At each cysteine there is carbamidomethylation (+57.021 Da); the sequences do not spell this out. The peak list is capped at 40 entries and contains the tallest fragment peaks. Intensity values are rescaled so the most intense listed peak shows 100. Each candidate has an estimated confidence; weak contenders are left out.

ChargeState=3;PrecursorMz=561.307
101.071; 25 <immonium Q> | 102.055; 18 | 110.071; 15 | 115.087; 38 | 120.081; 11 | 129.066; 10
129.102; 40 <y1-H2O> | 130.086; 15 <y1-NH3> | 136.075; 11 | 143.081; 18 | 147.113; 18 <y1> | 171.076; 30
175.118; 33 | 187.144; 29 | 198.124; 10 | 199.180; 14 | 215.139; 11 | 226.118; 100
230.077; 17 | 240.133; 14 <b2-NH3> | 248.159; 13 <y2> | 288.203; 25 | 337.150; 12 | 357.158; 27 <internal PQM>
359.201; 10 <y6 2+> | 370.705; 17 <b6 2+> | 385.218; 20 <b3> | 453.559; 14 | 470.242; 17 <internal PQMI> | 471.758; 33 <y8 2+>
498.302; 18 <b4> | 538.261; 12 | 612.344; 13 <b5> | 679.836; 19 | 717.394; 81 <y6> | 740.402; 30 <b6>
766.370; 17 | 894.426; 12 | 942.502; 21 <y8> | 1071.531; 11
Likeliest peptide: KQQINQPQPQMITK (0.99)
Modifications: none
Chemical formula: C72H124N22O22S
Calculated mass: 1680.8981 Da
Matched intensity: 46%
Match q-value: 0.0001
Protein: Bm6544 (Bm6544, A0A0I9N4S2)
Location: 273-286
Order not fixed by the main ion series: K1-Q3, P7-Q8, P9-I12

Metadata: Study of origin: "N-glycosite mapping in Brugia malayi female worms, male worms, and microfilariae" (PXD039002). The biological source of the sample is Brugia malayi. The protease used was trypsin. Instrument used: Q Exactive.